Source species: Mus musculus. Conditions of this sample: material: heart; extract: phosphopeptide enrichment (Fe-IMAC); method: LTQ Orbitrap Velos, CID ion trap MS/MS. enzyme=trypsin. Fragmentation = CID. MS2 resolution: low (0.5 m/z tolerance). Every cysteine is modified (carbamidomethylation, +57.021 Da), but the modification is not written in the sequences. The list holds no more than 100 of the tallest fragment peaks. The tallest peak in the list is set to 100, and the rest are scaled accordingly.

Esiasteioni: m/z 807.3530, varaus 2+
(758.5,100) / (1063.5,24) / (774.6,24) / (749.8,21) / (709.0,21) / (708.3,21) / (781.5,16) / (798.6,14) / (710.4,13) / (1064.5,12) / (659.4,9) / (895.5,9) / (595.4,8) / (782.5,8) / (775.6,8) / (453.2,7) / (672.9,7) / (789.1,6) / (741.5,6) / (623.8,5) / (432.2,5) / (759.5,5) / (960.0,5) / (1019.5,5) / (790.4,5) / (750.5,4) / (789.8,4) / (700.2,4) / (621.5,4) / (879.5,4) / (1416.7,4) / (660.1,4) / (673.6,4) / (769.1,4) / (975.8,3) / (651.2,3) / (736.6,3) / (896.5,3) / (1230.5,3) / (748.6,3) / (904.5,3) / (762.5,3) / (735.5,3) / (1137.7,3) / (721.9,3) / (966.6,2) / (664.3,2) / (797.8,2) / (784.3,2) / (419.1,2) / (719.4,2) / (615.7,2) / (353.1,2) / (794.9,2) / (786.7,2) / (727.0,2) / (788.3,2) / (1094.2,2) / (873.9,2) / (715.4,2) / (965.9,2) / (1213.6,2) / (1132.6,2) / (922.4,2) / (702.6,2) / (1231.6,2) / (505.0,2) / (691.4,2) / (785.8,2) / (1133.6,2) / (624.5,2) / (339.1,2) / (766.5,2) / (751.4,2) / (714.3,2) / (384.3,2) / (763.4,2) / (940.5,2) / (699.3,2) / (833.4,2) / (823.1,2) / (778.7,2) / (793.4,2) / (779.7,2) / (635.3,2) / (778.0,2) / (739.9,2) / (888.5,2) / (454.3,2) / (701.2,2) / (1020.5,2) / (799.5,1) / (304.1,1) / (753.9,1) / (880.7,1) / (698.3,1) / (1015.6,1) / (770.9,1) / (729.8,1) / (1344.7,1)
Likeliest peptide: VVANS[+79.9663]PANADYQER
Reliability: very high, 99%
Molecular formula: C64H101N20O27P | Calculated mass: 1612.6883 Da | Mass error: +2.0 ppm | Intensity explained: 55% | Cleavages seen: 10 of 13 | Stretches of unproven order: Q12-R14
Peaks accounted for: 758.5 -> precursor-H3PO4++; 1063.5 -> y9; 708.3 -> y12++; 781.5 -> y6; 798.6 -> precursor-H2O++; 710.4 -> y5; 1064.5 -> y9 isotope; 659.4 -> y12-H3PO4++; 895.5 -> y7; 595.4 -> y4; 782.5 -> y6 isotope; 453.2 -> b5-H3PO4; 672.9 -> y11++; 432.2 -> y3; 1019.5 -> b10; 621.5 -> b7-H3PO4; 1416.7 -> y13-H3PO4; 896.5 -> y7 isotope; 1230.5 -> y10; 904.5 -> b9; 735.5 -> b8-H3PO4; 966.6 -> y8; 719.4 -> b7; 1213.6 -> y10-NH3; 1132.6 -> y10-H3PO4; 1231.6 -> y10 isotope; 454.3 -> b5-H3PO4 isotope; 1020.5 -> b10 isotope